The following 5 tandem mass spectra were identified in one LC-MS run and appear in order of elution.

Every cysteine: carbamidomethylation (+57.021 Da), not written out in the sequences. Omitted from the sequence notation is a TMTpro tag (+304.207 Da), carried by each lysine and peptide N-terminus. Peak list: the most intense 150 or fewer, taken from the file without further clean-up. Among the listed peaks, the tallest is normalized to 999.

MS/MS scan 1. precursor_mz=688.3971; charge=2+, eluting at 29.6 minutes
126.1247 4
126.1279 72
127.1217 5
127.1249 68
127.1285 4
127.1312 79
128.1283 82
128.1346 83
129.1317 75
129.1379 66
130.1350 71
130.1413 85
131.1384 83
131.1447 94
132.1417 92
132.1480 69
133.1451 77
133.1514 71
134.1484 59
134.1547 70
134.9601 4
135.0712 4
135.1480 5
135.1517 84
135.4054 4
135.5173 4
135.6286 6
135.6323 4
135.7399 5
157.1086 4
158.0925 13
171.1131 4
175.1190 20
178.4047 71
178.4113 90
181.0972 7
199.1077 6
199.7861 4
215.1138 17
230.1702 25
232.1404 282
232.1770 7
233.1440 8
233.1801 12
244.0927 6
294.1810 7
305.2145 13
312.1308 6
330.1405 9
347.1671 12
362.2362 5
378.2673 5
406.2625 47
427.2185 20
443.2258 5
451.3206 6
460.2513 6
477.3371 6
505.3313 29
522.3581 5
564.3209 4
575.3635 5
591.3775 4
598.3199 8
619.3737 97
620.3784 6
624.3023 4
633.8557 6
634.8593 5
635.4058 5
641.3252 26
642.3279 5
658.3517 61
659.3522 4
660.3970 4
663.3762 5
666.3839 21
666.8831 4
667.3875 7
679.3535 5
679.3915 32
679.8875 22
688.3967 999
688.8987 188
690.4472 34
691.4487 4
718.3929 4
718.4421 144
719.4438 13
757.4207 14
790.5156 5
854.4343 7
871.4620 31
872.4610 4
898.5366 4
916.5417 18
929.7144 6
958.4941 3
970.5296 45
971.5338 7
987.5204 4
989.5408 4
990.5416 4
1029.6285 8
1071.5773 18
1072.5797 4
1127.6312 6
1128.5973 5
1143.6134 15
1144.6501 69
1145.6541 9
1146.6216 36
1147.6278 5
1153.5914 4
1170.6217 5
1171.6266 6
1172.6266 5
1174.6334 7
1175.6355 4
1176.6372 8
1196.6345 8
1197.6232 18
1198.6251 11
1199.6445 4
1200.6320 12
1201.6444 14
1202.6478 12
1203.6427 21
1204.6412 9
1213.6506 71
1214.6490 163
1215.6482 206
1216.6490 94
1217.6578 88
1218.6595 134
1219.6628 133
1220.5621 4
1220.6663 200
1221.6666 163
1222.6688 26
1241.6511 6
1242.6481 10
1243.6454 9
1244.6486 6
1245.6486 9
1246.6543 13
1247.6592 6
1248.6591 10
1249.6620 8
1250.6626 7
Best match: TVNVPTLDGR (prob. 0.99)
Peaks accounted for:
reporter ion 126.1247
reporter ion 126.1279
reporter ion 127.1217
reporter ion 127.1249
reporter ion 127.1285
reporter ion 127.1312
reporter ion 128.1283
reporter ion 128.1346
reporter ion 129.1317
reporter ion 129.1379
reporter ion 130.1350
reporter ion 130.1413
reporter ion 131.1384
reporter ion 131.1447
reporter ion 132.1417
reporter ion 132.1480
reporter ion 133.1451
reporter ion 133.1514
reporter ion 134.1484
reporter ion 134.1547
reporter ion 135.1480
reporter ion 135.1517
y1-H2O 157.1086
y1-NH3 158.0925
internal PT-CO 171.1131
y1 175.1190
internal PT-H2O 181.0972
internal PT 199.1077
y2-NH3 215.1138
y2 232.1404
y2 M+1 233.1440
intact tag 305.2145
y3-NH3 330.1405
y3 347.1671
a1 378.2673
b1 406.2625
internal PTLD 427.2185
y4-NH3 443.2258
y4 460.2513
a2 477.3371
b2 505.3313
a3 591.3775
b3 619.3737
b3 M+1 620.3784
y6-NH3 641.3252
y6-NH3 M+1 642.3279
y6 658.3517
y6 M+1 659.3522
parent-H2O++ 679.3915
parent-H2O++ M+1 679.8875
parent++ 688.3967
parent++ M+1 688.8987
a4 690.4472
a4 M+1 691.4487
b4 718.4421
b4 M+1 719.4438
y7 757.4207
y8-NH3 854.4343
y8 871.4620
y8 M+1 872.4610
b6-H2O 898.5366
b6 916.5417
y9 970.5296
y9 M+1 971.5338
b7 1029.6285
b8-NH3 1127.6312
b8 1144.6501
b8 M+1 1145.6541

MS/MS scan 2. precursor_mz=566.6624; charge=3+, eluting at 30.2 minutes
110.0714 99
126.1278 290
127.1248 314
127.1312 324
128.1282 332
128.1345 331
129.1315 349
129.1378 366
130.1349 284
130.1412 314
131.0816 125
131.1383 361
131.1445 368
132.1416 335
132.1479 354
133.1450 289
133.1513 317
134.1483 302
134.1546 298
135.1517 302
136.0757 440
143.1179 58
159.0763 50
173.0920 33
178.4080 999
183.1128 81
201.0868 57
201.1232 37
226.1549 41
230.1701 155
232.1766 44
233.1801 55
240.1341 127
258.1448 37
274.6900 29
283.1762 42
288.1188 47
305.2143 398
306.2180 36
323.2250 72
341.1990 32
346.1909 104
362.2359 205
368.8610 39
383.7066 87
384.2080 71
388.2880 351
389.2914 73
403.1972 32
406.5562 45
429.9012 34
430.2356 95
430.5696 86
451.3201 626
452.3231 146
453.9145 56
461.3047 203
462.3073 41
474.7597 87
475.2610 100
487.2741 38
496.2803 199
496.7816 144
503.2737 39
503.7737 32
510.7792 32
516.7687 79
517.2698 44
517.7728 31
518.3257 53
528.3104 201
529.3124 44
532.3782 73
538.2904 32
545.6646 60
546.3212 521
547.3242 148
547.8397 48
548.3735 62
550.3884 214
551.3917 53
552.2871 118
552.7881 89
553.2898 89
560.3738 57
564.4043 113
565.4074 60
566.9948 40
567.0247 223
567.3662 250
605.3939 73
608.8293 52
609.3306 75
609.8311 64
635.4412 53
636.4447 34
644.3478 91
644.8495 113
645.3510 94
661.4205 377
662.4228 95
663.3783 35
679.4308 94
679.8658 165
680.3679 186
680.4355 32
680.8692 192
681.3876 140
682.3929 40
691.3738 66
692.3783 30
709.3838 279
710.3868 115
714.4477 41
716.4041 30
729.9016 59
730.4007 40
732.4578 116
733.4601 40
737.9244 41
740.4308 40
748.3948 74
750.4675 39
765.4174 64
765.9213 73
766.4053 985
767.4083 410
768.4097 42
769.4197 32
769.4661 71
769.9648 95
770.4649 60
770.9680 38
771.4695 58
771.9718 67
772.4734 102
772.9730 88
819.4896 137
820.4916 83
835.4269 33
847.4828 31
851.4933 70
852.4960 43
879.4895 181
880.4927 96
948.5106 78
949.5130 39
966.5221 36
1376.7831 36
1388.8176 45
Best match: GPSYGLSAE[-18.0106]VK (prob. 0.85)
Peaks accounted for:
reporter ion 126.1278
reporter ion 127.1248
reporter ion 127.1312
reporter ion 128.1282
reporter ion 128.1345
reporter ion 129.1315
reporter ion 129.1378
reporter ion 130.1349
reporter ion 130.1412
reporter ion 131.1383
reporter ion 131.1445
reporter ion 132.1416
reporter ion 132.1479
reporter ion 133.1450
reporter ion 133.1513
reporter ion 134.1483
reporter ion 134.1546
reporter ion 135.1517
immonium Y 136.0757
internal GLS-H2O 240.1341
internal GLS 258.1448
intact tag 305.2143
intact tag M+1 306.2180
b1 362.2359
y1 451.3201
y1 M+1 452.3231
a3 518.3257
b3-H2O 528.3104
b3-H2O M+1 529.3124
y2-H2O 532.3782
b3 546.3212
b3 M+1 547.3242
y2 550.3884
y2 M+1 551.3917
y3 661.4205
y3 M+1 662.4228
a4 681.3876
a4 M+1 682.3929
b4-H2O 691.3738
b4-H2O M+1 692.3783
b4 709.3838
b4 M+1 710.3868
y4-H2O 714.4477
y4 732.4578
y4 M+1 733.4601
b5-H2O 748.3948
b5 766.4053
b5 M+1 767.4083
b5 M+2 768.4097
b5 M+3 769.4197
y5 819.4896
y5 M+1 820.4916
a6 851.4933
a6 M+1 852.4960
b6 879.4895
b6 M+1 880.4927
b7-H2O 948.5106
b7-H2O M+1 949.5130
b7 966.5221

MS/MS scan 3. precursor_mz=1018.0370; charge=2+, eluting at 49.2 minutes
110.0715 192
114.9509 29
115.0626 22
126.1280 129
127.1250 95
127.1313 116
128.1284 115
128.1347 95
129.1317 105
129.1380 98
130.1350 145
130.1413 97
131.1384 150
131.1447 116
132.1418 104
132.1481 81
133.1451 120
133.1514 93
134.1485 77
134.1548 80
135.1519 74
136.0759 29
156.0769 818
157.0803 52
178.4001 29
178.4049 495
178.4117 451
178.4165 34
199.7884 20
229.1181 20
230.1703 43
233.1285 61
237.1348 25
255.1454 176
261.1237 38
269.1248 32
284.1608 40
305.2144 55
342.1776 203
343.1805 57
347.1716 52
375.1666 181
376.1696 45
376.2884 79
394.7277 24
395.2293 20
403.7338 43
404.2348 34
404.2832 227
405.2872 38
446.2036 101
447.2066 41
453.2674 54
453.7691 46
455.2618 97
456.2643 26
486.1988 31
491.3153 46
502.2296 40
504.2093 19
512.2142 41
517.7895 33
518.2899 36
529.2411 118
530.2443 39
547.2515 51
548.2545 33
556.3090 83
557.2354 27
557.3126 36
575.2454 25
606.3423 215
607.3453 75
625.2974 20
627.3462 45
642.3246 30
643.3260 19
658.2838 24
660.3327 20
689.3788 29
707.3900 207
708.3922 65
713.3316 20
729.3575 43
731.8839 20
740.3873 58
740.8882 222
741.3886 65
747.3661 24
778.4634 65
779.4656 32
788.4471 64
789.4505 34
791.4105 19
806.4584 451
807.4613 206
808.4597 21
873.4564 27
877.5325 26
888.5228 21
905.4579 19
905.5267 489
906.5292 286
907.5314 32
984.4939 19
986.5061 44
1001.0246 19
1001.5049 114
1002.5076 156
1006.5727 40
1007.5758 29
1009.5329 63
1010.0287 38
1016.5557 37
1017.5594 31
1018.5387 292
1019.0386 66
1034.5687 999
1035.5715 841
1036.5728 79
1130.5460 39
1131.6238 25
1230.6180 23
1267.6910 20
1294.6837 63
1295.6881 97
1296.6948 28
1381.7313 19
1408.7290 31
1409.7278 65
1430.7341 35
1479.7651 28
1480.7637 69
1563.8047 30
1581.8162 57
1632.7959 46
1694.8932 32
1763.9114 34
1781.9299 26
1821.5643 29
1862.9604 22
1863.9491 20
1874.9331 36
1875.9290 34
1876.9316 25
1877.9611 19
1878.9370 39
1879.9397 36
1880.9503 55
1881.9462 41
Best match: VSDTVVEPYNATLSVH (prob. 0.99)
Peaks accounted for:
immonium H 110.0715
reporter ion 126.1280
reporter ion 127.1250
reporter ion 127.1313
reporter ion 128.1284
reporter ion 128.1347
reporter ion 129.1317
reporter ion 129.1380
reporter ion 130.1350
reporter ion 130.1413
reporter ion 131.1384
reporter ion 131.1447
reporter ion 132.1418
reporter ion 132.1481
reporter ion 133.1451
reporter ion 133.1514
reporter ion 134.1485
reporter ion 134.1548
reporter ion 135.1519
immonium Y 136.0759
y1 156.0769
y1 M+1 157.0803
internal VE 229.1181
internal PY-CO 233.1285
y2-H2O 237.1348
y2 255.1454
internal PY 261.1237
intact tag 305.2144
y3 342.1776
y3 M+1 343.1805
internal PYN 375.1666
internal PYN M+1 376.1696
a1 376.2884
b1 404.2832
b1 M+1 405.2872
internal PYNA 446.2036
internal PYNA M+1 447.2066
y4 455.2618
y4 M+1 456.2643
b2 491.3153
internal EPYN 504.2093
internal PYNAT 547.2515
internal PYNAT M+1 548.2545
y5 556.3090
y5 M+1 557.3126
b3 606.3423
b3 M+1 607.3453
y6 627.3462
internal PYNATL 660.3327
b4-H2O 689.3788
b4 707.3900
b4 M+1 708.3922
a5 778.4634
a5 M+1 779.4656
b5-H2O 788.4471
b5-H2O M+1 789.4505
b5 806.4584
b5 M+1 807.4613
b5 M+2 808.4597
a6 877.5325
b6 905.5267
b6 M+1 906.5292
b6 M+2 907.5314
y9 1001.5049
a7 1006.5727
a7 M+1 1007.5758
parent-NH3++ 1009.5329
parent-NH3++ M+1 1010.0287
b7 1034.5687
b7 M+1 1035.5715
b7 M+2 1036.5728
y10 1130.5460
b8 1131.6238
b9 1294.6837
b9 M+1 1295.6881
b9 M+2 1296.6948
b10 1408.7290
b11 1479.7651
b14-NH3 1763.9114
b15-NH3 1862.9604
b15-NH3 M+1 1863.9491

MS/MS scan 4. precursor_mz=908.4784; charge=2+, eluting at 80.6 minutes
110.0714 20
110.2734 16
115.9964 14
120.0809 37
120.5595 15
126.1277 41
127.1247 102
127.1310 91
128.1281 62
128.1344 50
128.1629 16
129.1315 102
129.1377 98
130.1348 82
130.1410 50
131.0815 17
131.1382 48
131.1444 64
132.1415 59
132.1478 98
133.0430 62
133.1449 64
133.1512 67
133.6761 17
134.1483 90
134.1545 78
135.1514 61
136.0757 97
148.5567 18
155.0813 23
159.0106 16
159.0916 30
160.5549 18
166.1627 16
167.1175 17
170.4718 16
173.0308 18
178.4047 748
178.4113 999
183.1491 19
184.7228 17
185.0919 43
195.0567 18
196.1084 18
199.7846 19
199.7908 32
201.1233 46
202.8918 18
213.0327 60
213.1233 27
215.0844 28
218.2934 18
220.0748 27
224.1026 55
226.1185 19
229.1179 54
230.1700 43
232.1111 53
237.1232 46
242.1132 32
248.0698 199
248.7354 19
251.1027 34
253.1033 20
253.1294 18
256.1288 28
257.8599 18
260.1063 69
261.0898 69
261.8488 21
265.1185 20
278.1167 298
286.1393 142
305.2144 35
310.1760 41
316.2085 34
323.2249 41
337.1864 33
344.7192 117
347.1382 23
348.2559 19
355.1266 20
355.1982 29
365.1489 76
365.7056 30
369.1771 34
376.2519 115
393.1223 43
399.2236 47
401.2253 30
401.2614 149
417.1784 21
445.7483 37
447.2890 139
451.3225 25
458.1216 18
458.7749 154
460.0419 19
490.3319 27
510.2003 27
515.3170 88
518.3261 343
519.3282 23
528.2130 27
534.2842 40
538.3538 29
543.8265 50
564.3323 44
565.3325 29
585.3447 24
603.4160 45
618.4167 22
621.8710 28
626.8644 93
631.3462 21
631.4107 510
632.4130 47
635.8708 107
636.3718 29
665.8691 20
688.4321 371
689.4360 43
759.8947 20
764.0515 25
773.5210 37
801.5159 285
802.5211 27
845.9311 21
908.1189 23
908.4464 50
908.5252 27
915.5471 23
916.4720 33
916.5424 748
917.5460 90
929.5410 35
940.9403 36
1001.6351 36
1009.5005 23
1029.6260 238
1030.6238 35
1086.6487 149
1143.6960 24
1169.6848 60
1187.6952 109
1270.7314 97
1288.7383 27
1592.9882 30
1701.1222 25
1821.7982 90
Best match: AAAIGIDLGTTYSCV (prob. 0.99)
Peaks accounted for:
reporter ion 126.1277
reporter ion 127.1247
reporter ion 127.1310
reporter ion 128.1281
reporter ion 128.1344
reporter ion 129.1315
reporter ion 129.1377
reporter ion 130.1348
reporter ion 130.1410
reporter ion 131.1382
reporter ion 131.1444
reporter ion 132.1415
reporter ion 132.1478
immonium C(cam) 133.0430
reporter ion 133.1449
reporter ion 133.1512
reporter ion 134.1483
reporter ion 134.1545
reporter ion 135.1514
immonium Y 136.0757
internal ID-CO 201.1233
internal SC-CO 220.0748
internal ID 229.1179
internal TY-CO 237.1232
internal SC 248.0698
internal YS 251.1027
y2-H2O 260.1063
internal TY 265.1185
y2 278.1167
internal GID 286.1393
intact tag 305.2144
y3-H2O 347.1382
a1 348.2559
y3 365.1489
b1 376.2519
internal IGID 399.2236
b2 447.2890
a3 490.3319
y4-H2O 510.2003
b3 518.3261
b3 M+1 519.3282
y4 528.2130
a4 603.4160
b4 631.4107
b4 M+1 632.4130
b5 688.4321
b5 M+1 689.4360
a6 773.5210
b6 801.5159
b6 M+1 802.5211
b7 916.5424
b7 M+1 917.5460
a8 1001.6351
b8 1029.6260
b8 M+1 1030.6238
b9 1086.6487
b10-H2O 1169.6848
b10 1187.6952
b11-H2O 1270.7314
b11 1288.7383

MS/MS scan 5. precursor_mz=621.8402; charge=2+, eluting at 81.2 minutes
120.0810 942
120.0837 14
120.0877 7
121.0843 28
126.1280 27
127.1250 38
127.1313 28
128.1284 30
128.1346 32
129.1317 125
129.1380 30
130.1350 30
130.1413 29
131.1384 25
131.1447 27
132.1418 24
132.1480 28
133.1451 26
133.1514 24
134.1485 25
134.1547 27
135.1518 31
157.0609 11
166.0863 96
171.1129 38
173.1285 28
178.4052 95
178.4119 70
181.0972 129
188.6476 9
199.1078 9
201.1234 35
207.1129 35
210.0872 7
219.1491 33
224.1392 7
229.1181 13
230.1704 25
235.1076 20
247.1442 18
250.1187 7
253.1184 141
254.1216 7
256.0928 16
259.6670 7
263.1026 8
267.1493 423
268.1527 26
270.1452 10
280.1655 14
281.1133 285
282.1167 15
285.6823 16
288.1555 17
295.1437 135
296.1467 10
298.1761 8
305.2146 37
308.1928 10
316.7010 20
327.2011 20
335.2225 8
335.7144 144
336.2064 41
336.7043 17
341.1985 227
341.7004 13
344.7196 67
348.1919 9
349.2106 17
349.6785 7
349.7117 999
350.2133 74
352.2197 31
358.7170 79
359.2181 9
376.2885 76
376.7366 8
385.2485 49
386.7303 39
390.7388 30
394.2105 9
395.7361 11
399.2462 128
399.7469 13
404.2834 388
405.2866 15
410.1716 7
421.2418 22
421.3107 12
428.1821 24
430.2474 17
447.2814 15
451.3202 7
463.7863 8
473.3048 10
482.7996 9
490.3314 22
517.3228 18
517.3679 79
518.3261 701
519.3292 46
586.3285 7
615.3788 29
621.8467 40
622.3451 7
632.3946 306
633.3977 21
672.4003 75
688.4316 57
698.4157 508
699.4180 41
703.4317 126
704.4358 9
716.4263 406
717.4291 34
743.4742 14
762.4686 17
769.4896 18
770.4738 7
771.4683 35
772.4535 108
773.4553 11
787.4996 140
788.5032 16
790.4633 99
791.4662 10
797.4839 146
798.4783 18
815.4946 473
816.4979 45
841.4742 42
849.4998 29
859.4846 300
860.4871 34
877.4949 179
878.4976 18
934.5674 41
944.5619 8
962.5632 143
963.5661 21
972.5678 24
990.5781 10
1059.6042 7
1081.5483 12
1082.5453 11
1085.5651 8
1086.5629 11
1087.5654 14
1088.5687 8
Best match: VNPTVFFD (prob. 0.99)
Peaks accounted for:
immonium F 120.0810
immonium F M+1 121.0843
reporter ion 126.1280
reporter ion 127.1250
reporter ion 127.1313
reporter ion 128.1284
reporter ion 128.1346
reporter ion 129.1317
reporter ion 129.1380
reporter ion 130.1350
reporter ion 130.1413
reporter ion 131.1384
reporter ion 131.1447
reporter ion 132.1418
reporter ion 132.1480
reporter ion 133.1451
reporter ion 133.1514
reporter ion 134.1485
reporter ion 134.1547
reporter ion 135.1518
internal PT-CO 171.1129
internal TV-CO 173.1285
internal PT-H2O 181.0972
internal PT 199.1078
internal TV 201.1234
internal VF-CO 219.1491
internal VF 247.1442
y2-H2O 263.1026
internal FF-CO 267.1493
internal FF-CO M+1 268.1527
internal PTV-H2O 280.1655
y2 281.1133
y2 M+1 282.1167
internal FF 295.1437
internal FF M+1 296.1467
internal PTV 298.1761
intact tag 305.2146
internal TVF 348.1919
a1 376.2885
internal VFF 394.2105
b1 404.2834
b1 M+1 405.2866
y3-H2O 410.1716
y3 428.1821
a2 490.3314
b2 518.3261
b2 M+1 519.3292
b3 615.3788
a4 688.4316
b4-H2O 698.4157
b4-H2O M+1 699.4180
b4 716.4263
b4 M+1 717.4291
a5 787.4996
a5 M+1 788.5032
b5-H2O 797.4839
b5 815.4946
b5 M+1 816.4979
a6 934.5674
b6-H2O 944.5619
b6 962.5632
b6 M+1 963.5661

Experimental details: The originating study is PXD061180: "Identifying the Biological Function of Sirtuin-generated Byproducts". The sample is from Homo sapiens. Experimental condition: strain: HCT116; material: cell lysate; extract: soluble fraction after 48-58 °C heat gradient; multiplexed treatments: water control, O-acetyl-ADP-ribose, ADP-ribose, nicotinamide, NAD, AMP (1 mM each). Digestion protease: trypsin. Instrument: Orbitrap Fusion Lumos (fragmentation by HCD).